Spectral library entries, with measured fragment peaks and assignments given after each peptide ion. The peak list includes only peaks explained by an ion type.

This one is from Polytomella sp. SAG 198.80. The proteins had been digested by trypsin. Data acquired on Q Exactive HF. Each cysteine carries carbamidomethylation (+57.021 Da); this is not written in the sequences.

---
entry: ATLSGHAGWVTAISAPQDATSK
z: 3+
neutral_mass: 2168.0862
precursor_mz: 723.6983
mz: [341.142, 369.211, 373.685, 406.228, 412.179, 521.251, 532.265, 541.270, 567.281, 631.295, 638.318, 649.311, 695.337, 728.349, 746.362, 817.395, 853.419, 863.398, 881.419, 886.413, 904.432, 962.470, 980.491, 1017.512, 1063.520, 1081.528, 1088.536, 1134.546, 1152.562]
relInt: [5, 6, 7, 4, 6, 9, 12, 4, 6, 4, 8, 6, 12, 5, 100, 30, 11, 4, 39, 4, 74, 8, 33, 21, 24, 11, 10, 21, 38]
annotation: ["int. PQD", "int. ISAP", "y7 2+", "y4", "int. APQD", "y5", "b11-H2O 2+", "b11 2+", "b6", "y6-H2O", "b7", "y6", "b8", "y7-H2O", "y7", "y8", "a9", "b9-H2O", "b9", "y9-H2O", "y9", "b10-H2O", "b10", "y10", "b11-H2O", "b11", "y11", "b12-H2O", "b12"]
Est. probability: 99%

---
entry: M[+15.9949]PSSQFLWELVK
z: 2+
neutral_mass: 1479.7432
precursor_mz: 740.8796
mz: [120.081, 129.102, 147.113, 159.091, 181.097, 245.096, 246.181, 316.129, 359.266, 429.213, 488.307, 630.288, 674.388, 732.367, 743.368, 787.465, 807.362, 929.451, 934.541, 975.444, 1149.633, 1236.658]
relInt: [19, 13, 16, 21, 20, 16, 17, 22, 18, 34, 31, 15, 100, 51, 60, 91, 35, 41, 91, 29, 84, 100]
annotation: ["Imm-F", "y1-H2O", "y1", "Imm-W", "b2-CH4SO", "b2", "y2", "int. WE", "y3", "int. LWE", "y4", "b6-CH4SO", "y5", "parent-NH3 2+", "b7-CH4SO", "y6", "b7", "b8-CH4SO", "y7", "b8-H2O", "y9", "y10"]
Est. probability: 99%

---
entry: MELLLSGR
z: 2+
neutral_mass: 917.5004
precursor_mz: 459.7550
mz: [158.092, 173.128, 175.118, 201.122, 215.113, 232.139, 233.095, 261.089, 302.146, 319.170, 432.255, 545.336, 658.421, 787.466]
relInt: [6, 6, 19, 4, 5, 100, 8, 14, 5, 5, 22, 31, 61, 35]
annotation: ["y1-NH3", "int. LS-CO", "y1", "int. LS", "y2-NH3", "y2", "a2", "b2", "y3-NH3", "y3", "y4", "y5", "y6", "y7"]
Est. probability: 99%